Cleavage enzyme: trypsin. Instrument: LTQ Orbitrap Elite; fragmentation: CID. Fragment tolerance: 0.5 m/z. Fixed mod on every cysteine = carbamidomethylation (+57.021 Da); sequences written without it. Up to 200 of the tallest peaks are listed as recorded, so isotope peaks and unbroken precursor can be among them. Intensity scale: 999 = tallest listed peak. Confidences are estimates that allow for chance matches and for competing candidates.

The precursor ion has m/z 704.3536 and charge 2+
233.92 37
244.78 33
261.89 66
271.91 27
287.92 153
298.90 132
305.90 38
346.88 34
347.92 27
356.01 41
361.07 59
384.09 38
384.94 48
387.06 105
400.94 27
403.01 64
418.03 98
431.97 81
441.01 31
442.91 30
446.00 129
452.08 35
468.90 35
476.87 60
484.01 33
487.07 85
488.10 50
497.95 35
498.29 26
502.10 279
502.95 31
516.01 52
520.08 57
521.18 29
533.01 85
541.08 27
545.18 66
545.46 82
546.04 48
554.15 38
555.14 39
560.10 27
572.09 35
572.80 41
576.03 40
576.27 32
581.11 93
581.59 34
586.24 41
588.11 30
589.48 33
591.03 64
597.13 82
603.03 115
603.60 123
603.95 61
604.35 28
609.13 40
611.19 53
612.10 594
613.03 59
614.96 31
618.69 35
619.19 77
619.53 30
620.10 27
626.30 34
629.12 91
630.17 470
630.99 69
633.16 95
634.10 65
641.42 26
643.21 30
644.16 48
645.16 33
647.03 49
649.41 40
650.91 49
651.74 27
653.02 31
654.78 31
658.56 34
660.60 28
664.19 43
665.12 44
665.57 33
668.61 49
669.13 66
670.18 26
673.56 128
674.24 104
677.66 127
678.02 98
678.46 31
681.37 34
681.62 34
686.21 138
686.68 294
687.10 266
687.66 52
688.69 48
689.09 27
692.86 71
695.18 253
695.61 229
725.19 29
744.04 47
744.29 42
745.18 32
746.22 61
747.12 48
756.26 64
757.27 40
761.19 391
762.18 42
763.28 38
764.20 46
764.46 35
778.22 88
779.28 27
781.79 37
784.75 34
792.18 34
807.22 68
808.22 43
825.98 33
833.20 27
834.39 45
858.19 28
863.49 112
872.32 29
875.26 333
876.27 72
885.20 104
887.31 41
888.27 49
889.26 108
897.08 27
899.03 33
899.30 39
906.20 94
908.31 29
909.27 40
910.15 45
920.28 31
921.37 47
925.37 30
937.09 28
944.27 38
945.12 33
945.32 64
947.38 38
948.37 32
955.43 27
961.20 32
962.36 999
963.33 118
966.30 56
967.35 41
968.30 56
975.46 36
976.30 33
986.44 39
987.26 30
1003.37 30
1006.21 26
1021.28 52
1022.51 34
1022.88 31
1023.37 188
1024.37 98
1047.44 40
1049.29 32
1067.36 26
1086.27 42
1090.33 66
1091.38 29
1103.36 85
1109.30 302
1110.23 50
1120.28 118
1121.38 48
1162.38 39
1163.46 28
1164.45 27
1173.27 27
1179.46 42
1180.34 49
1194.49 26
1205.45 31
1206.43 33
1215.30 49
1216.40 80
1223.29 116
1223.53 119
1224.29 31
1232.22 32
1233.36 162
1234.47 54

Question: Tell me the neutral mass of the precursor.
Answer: M = (m/z − 1.00728) × 2 = 1406.693 Da.

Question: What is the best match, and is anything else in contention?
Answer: ALNFSNMQDVIR, probability 99%

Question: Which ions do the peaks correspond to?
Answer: 287.92 -> y2, 298.90 -> b3, 387.06 -> y3, 418.03 -> a4, 446.00 -> b4, 502.10 -> y4, 502.95 -> y4 M+1, 516.01 -> b5-NH3, 533.01 -> b5, 612.10 -> y10++, 629.12 -> b6-H2O, 630.17 -> y5, 630.99 -> y5 M+1, 695.18 -> parent-H2O++, 761.19 -> y6, 762.18 -> y6 M+1, 778.22 -> b7, 779.28 -> b7 M+1, 875.26 -> y7, 876.27 -> y7 M+1, 889.26 -> b8-NH3, 906.20 -> b8, 944.27 -> y8-H2O, 962.36 -> y8, 963.33 -> y8 M+1, 1021.28 -> b9, 1103.36 -> b10-NH3, 1109.30 -> y9, 1110.23 -> y9 M+1, 1120.28 -> b10, 1121.38 -> b10 M+1, 1216.40 -> b11-NH3, 1223.29 -> y10, 1233.36 -> b11, 1234.47 -> b11 M+1

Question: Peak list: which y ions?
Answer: y2, y3, y4, y5, y6, y7, y8, y9 and y10.

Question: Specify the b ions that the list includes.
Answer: b3, b4, b5, b7, b8, b9, b10 and b11.

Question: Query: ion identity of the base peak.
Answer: The peak at m/z 962.36 is assigned to y8, which represents the last 8 residues (SNMQDVIR), charge 1+.

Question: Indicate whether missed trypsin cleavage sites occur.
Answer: Missed cleavages: none.